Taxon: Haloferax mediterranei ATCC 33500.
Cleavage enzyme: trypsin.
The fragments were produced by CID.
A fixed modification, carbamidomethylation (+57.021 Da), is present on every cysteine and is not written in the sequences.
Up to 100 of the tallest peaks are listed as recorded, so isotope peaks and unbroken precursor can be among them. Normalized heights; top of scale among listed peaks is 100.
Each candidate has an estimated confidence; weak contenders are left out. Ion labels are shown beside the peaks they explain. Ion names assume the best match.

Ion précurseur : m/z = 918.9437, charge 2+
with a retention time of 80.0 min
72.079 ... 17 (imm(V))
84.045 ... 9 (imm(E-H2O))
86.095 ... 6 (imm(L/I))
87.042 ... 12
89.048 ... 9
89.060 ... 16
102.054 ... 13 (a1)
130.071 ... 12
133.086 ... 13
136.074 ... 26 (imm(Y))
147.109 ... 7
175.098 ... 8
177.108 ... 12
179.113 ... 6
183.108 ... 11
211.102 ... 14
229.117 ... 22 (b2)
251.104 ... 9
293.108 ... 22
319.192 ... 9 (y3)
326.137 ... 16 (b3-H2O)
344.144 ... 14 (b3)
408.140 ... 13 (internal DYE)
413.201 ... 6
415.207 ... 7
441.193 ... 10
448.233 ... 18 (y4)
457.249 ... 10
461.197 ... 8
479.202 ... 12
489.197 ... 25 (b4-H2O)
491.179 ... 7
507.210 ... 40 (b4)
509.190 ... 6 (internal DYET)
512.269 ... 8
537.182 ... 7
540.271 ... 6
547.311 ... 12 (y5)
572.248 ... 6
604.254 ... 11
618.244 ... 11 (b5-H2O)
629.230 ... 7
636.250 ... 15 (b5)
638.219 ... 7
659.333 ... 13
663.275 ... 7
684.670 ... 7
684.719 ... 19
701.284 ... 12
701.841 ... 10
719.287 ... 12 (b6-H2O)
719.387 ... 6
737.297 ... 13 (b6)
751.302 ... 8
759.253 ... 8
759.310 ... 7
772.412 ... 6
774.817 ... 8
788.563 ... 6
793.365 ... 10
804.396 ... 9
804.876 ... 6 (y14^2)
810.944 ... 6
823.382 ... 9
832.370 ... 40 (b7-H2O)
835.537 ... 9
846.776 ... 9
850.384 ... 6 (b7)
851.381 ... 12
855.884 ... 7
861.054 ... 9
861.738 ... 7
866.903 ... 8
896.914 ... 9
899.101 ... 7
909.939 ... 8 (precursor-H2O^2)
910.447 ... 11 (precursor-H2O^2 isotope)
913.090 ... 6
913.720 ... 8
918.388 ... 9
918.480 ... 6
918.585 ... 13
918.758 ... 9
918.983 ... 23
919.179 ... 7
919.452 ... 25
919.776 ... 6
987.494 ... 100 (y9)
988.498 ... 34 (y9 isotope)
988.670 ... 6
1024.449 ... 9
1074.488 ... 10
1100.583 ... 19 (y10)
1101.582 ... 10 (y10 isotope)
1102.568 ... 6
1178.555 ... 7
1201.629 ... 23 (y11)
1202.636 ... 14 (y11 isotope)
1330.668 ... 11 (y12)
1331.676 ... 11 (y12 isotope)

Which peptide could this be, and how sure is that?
{"EVDYETLPDDIVEATK": 0.99}